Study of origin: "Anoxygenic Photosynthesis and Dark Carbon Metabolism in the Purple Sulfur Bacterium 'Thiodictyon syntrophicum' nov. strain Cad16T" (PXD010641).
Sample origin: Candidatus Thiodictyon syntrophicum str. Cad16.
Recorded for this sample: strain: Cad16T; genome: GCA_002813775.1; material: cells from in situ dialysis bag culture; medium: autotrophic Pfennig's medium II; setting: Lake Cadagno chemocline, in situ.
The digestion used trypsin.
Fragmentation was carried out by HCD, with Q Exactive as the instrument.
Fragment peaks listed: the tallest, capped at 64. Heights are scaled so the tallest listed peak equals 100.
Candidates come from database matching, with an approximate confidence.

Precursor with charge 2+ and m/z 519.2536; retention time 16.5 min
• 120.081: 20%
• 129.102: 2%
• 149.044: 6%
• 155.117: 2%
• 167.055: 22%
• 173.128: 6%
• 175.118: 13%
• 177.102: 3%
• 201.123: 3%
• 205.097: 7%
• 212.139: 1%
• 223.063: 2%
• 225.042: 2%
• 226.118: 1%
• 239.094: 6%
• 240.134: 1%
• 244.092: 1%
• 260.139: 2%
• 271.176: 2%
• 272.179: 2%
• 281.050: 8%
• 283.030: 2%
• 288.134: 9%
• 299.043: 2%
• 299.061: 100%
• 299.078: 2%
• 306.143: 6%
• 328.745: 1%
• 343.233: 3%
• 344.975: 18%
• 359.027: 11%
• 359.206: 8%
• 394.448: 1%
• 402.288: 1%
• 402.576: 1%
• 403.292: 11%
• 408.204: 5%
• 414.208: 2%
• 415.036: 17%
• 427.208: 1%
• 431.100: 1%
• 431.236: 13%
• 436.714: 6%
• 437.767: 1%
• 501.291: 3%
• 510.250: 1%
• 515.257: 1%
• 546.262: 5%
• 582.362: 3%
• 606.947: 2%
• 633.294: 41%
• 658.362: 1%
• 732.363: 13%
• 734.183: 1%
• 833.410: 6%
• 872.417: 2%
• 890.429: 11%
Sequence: FGTVSDQQR
Match probability: 99%
Other candidates: -
Elemental formula: C43H68N14O16
Precursor error: -1.1 ppm
Share of listed intensity explained: 38%
Bonds covered: 7 of 8
Protein match: DUF4351 domain-containing protein (THSYN_05710, A0A2K8U4K1)
Observed mass: 1036.493 Da
Residues the ladder does not order: none
Assignments: 120.081 (imm. F), 175.118 (y1), 177.102 (a2), 205.097 (b2), 288.134 (b3-H2O), 306.143 (b3), 408.204 (y7-H2O(2+)), 414.208 (y3-NH3), 431.236 (y3), 436.714 (y8-H2O(2+)), 510.250 (parent-H2O(2+)), 546.262 (y4), 633.294 (y5), 732.363 (y6), 833.410 (y7), 872.417 (y8-H2O), 890.429 (y8)